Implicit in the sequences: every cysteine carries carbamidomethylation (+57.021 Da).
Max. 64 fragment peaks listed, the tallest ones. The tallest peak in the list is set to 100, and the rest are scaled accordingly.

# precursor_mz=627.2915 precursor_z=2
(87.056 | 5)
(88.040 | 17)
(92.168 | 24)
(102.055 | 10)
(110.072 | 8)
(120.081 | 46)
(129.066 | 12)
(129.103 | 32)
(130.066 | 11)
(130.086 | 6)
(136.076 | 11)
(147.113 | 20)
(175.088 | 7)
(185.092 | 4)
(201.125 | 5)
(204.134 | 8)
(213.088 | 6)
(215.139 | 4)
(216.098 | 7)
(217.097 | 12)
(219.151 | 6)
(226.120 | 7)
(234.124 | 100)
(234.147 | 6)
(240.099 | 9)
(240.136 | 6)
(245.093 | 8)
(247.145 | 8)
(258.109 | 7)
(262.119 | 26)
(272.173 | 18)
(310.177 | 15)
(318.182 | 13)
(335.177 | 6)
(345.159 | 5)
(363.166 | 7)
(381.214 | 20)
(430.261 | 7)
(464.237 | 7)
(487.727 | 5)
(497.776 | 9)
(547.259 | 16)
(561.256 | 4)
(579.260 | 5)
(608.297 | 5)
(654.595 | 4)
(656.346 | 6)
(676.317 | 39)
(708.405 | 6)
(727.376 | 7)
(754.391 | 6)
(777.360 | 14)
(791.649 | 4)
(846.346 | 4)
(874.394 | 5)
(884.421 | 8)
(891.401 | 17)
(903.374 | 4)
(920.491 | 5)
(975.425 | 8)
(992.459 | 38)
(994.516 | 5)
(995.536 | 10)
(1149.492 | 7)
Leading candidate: NFTNTPDESTK [0.99]
Modifications: none
Formula: C52H80N14O22
Bond coverage: 7 of 10
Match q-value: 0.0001
Protein's organism: Mus musculus
Measured neutral mass: 1252.568 Da
Order taken from the database: N1-F2, E8-T10
Matched peaks: a1 (87.056) | D immonium (88.040) | E immonium (102.055) | F immonium (120.081) | y1-H2O (129.103) | y1-NH3 (130.086) | y1 (147.113) | internal PD-CO (185.092) | internal PD (213.088) | internal TN (216.098) | a2 (234.124) | b2-NH3 (245.093) | b2 (262.119) | a3 (335.177) | b3-H2O (345.159) | b3 (363.166) | y4 (464.237) | y9-H2O²⁺ (487.727) | y5-H2O (561.256) | y5 (579.260) | y6 (676.317) | y7 (777.360) | y8-NH3 (874.394) | y8 (891.401) | y9-NH3 (975.425) | y9 (992.459)

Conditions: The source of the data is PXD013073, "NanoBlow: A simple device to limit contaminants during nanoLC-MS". Biological source: Mus musculus. The protein sample was treated with trypsin for digestion. For these measurements the instrument was Q Exactive and fragmentation was done by HCD.